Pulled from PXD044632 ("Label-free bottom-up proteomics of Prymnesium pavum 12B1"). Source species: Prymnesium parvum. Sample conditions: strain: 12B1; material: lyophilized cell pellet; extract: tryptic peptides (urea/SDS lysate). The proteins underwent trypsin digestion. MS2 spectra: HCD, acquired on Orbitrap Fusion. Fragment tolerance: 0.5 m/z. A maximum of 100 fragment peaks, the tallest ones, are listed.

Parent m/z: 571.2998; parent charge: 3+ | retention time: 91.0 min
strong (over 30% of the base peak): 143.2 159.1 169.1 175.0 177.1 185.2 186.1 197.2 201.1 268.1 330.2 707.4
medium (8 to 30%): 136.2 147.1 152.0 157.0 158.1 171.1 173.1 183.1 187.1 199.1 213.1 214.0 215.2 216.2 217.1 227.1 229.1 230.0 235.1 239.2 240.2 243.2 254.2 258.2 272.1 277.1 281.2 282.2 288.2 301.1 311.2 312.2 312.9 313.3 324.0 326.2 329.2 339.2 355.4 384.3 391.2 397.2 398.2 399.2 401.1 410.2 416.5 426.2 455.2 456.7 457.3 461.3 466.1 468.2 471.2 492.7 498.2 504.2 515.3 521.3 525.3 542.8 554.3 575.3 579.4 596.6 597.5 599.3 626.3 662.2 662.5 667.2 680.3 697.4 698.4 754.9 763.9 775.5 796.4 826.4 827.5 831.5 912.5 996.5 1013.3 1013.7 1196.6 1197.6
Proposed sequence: GQLSELATHLSALSER
Confidence: near certain, 99%
Precursor mass error: -7.3 ppm
Bonds covered: 11 of 15
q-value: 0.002
Species: Prymnesium parvum
Precursor neutral mass: 1710.878 Da
Fragment annotation: b2-17 = 169.1 | y1 = 175.0 | b2 = 186.1 | b3-18 = 281.2 | y3 = 391.2 | y8^2+ = 456.7 | y4 = 504.2 | b5 = 515.3 | y10^2+ = 542.8 | y5 = 575.3 | y11^2+ = 599.3 | y6 = 662.2 | y13^2+ = 707.4 | y14^2+ = 763.9 | y7 = 775.5 | y8 = 912.5 | y11 = 1197.6